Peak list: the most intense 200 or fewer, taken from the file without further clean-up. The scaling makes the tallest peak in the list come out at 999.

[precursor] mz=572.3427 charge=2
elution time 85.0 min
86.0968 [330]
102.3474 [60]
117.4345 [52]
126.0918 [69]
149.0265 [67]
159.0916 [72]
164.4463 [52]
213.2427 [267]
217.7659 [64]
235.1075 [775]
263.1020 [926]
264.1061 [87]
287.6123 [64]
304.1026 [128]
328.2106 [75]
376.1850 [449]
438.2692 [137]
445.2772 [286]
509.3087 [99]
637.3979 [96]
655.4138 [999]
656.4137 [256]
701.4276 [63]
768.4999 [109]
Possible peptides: {"DFLIPIGK[+42.0106]AK": "85%"}
Molecular formula: C55H90N12O14
Theoretical neutral mass: 1142.6699 Da
Organism: Mus musculus
Precursor neutral mass: 1142.671 Da
Order taken from the database: D1-F2, P5-I6, G7-K10
Annotated peaks: {"86.0968": "Imm-L/I", "126.0918": "Imm-K(ac)-17", "235.1075": "a2", "263.1020": "b2", "264.1061": "b2 isotope", "328.2106": "y6^2+", "376.1850": "b3", "438.2692": "internal PIGK[+42.0106]", "445.2772": "y4", "509.3087": "internal PIGK[+42.0106]A", "655.4138": "y6", "656.4137": "y6 isotope", "768.4999": "y7"}

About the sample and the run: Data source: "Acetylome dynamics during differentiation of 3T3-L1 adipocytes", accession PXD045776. This sample is of Mus musculus origin. Conditions of this sample: strain: 3T3-L1; material: differentiating adipocyte cells; extract: acetyl-lysine peptide immunoaffinity enrichment. Proteolysis: trypsin. Instrument for these spectra: Q Exactive HF.